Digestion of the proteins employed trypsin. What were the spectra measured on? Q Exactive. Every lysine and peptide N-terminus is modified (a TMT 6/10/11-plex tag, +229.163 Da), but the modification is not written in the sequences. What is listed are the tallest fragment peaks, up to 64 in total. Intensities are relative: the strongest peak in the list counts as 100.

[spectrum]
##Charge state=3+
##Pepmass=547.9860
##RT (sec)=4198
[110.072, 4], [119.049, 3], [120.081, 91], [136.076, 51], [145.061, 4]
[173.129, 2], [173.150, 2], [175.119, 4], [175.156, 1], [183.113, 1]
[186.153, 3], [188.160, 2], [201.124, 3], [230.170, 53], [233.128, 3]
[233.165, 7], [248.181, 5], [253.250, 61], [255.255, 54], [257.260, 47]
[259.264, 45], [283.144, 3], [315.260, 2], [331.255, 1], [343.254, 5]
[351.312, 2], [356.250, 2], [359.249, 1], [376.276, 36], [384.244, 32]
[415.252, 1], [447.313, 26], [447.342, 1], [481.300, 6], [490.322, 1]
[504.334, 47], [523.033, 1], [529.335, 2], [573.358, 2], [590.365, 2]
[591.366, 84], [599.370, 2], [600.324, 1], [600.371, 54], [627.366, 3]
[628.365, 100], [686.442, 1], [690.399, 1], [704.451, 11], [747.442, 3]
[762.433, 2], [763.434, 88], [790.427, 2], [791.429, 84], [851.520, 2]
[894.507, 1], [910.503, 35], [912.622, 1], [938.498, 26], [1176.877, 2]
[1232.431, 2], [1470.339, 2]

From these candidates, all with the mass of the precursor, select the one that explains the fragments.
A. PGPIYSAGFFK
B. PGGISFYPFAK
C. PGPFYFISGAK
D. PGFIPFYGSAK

The answer is C.

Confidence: 0.99
What each peak is: 376.276: y1 +K | 447.313: y2 +A | 504.334: y3 +G | 591.366: y4 +S | 704.451: y5 +I | 851.520: y6 +F | 384.244: b2 +PG | 481.300: b3 +P | 628.365: b4 +F | 791.429: b5 +Y | 938.498: b6 +F | 359.249: y1-17 | 573.358: y4-18 | 686.442: y5-18 | 356.250: a2 | 600.371: a4 | 763.434: a5 | 910.503: a6 | 145.061: internal SG | 173.129: internal IS-28 | 183.113: internal IS-18 | 201.124: internal IS | 120.081: imm. F | 136.076: imm. Y | 230.170: intact tag